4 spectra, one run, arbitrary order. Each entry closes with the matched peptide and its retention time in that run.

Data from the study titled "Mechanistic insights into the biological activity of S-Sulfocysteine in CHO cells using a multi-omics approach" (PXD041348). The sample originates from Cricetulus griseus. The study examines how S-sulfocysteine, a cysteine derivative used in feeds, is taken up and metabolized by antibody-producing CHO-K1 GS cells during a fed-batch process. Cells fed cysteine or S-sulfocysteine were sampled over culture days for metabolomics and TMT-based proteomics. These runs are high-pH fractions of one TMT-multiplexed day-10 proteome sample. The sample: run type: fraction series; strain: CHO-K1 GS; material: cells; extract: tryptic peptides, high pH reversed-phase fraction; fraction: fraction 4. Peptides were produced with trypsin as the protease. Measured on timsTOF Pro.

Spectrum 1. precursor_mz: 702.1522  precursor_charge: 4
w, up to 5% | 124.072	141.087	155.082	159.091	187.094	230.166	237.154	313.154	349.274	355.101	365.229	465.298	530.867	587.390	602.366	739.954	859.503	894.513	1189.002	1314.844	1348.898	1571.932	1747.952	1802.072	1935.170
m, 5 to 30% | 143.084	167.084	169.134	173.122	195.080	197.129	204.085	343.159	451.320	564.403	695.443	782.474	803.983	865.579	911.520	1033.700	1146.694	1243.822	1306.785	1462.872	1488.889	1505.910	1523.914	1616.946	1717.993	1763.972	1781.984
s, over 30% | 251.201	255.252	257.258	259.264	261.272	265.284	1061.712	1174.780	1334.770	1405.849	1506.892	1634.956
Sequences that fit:
#1 [+304.2071]-AGK[+304.2071]PVIC[+57.0215]ATQM[+15.9949]LESMIK[+304.2071], 99%
Labelled peaks:
1174.78 → b6
1405.85 → b8
1506.89 → b9
1634.96 → b10
1488.89 → b9-H2O
451.32 → y1
564.40 → y2
782.47 → y4
865.58 → b3
1781.98 → b11
911.52 → y5
1616.95 → b10-H2O
695.44 → y3
1717.99 → b11-CH4SO
1763.97 → b11-H2O
Recorded at 142.2 min

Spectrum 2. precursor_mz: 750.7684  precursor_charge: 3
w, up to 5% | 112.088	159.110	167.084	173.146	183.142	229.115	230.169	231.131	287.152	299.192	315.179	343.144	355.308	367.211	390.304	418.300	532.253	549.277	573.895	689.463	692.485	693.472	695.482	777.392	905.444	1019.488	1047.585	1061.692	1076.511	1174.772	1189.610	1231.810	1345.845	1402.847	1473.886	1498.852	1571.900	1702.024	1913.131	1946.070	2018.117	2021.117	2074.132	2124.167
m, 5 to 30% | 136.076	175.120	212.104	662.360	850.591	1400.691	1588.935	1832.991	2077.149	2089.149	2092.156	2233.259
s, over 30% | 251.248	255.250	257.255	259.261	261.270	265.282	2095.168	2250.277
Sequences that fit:
#1 [+304.2071]-LK[+304.2071]PNLGNGADLPNYR, 99%
Labelled peaks:
2250.28 → prec
662.36 → y5
1588.94 → b10
1832.99 → y14
175.12 → y1
1400.69 → y13
850.59 → b2
136.08 → immonium Y
1061.69 → b4
549.28 → y4
1076.51 → y10
1702.02 → b11
905.44 → y8
532.25 → y4-NH3
1174.77 → b5
418.30 → b1
1019.49 → y9
1345.85 → b7
1402.85 → b8
1571.90 → b10-NH3
1231.81 → b6
777.39 → y6
112.09 → immonium R-NH3
1473.89 → b9
1913.13 → b13
390.30 → a1
1189.61 → y11
Recorded at 98.9 min

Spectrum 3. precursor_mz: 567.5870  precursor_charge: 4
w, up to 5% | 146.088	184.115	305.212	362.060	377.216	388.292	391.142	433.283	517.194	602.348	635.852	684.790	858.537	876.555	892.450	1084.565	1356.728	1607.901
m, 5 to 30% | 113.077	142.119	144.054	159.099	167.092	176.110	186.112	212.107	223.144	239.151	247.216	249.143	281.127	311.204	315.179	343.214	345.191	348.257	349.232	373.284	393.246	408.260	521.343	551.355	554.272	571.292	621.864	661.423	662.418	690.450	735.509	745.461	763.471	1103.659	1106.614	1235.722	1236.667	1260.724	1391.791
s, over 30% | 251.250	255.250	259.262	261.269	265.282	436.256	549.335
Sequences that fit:
#1 [+304.2071]-MLITIMGTVK[+304.2071]PNANR, 99%
Labelled peaks:
549.34 → b2
436.26 → b1
571.29 → y5
662.42 → b3
1260.72 → y9
1391.79 → y10
763.47 → b4
745.46 → b4-H2O
521.34 → a2
408.26 → a1
621.86 → y9-H2O(2+)
690.45 → int. GTVK[+304.2071]
554.27 → y5-NH3
876.56 → b5
305.21 → cleaved tag
858.54 → b5-H2O
Recorded at 136.8 min

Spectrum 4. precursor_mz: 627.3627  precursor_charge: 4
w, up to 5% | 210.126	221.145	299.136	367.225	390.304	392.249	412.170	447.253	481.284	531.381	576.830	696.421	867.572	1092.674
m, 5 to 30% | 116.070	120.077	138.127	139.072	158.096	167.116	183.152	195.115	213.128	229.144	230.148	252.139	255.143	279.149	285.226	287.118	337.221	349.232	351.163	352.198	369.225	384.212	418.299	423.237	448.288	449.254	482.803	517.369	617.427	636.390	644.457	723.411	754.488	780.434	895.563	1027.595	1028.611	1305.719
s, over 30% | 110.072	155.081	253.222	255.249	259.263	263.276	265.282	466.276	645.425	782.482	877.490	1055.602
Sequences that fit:
#1 [+304.2071]-LVQHLC[+57.0215]PPGLPIPGSGLPPPR, 99%
Labelled peaks:
110.07 → immonium H
645.43 → b3
877.49 → y9
155.08 → int. PG
1055.60 → b6
782.48 → b4
466.28 → y4
780.43 → y8
449.25 → y4-NH3
195.12 → int. PP
895.56 → b5
723.41 → y7
517.37 → b2
167.12 → int. PP-CO
418.30 → b1
448.29 → b5(2+)
352.20 → y3-NH3
754.49 → a4
369.23 → y3
636.39 → y6
617.43 → a3
255.14 → y2-NH3
576.83 → b7(2+)
867.57 → a5
390.30 → a1
299.14 → int. PGSG
Recorded at 133.4 min